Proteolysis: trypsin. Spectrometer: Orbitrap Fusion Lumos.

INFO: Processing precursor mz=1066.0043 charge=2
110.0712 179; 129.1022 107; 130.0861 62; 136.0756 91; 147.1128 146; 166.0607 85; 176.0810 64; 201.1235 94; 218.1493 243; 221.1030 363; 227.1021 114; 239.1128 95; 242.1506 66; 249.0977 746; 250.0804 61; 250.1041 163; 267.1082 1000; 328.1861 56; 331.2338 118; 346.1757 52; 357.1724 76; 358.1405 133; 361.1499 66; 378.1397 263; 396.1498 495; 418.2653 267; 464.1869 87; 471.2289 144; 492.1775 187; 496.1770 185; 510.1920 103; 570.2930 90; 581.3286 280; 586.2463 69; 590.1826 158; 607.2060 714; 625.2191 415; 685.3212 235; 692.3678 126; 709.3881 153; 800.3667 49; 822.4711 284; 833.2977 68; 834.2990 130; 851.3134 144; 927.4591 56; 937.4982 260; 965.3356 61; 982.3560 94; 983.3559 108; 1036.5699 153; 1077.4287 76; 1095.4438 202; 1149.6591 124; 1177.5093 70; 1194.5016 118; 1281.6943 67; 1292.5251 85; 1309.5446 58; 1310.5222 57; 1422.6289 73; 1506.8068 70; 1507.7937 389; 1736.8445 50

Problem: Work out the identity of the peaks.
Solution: 110.0712 immonium H; 129.1022 y1-H2O; 130.0861 y1-NH3; 136.0756 immonium Y; 147.1128 y1; 201.1235 y2-NH3; 218.1493 y2; 227.1021 int PE; 239.1128 a2; 242.1506 int LQ; 249.0977 b2-H2O; 267.1082 b2; 328.1861 int LVD; 331.2338 y3; 358.1405 int PEM; 378.1397 b3-H2O; 396.1498 b3; 418.2653 y4; 471.2289 int PEML; 492.1775 b4-H2O; 496.1770 int HEND; 510.1920 b4; 570.2930 int PEMLV; 581.3286 y5; 607.2060 b5-H2O; 625.2191 b5; 685.3212 int PEMLVD; 692.3678 y6-NH3; 709.3881 y6; 822.4711 y7; 833.2977 b7-H2O; 834.2990 b7-NH3; 851.3134 b7; 937.4982 y8; 965.3356 b8-NH3; 982.3560 b8; 983.3559 b8 13C; 1036.5699 y9; 1077.4287 b9-H2O; 1095.4438 b9; 1149.6591 y10; 1194.5016 b10; 1292.5251 b11-NH3; 1309.5446 b11; 1422.6289 b12; 1506.8068 y13

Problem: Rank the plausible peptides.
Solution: EHENDPEMLVDLQYSLAK
Estimated confidence: 99%
Next best: -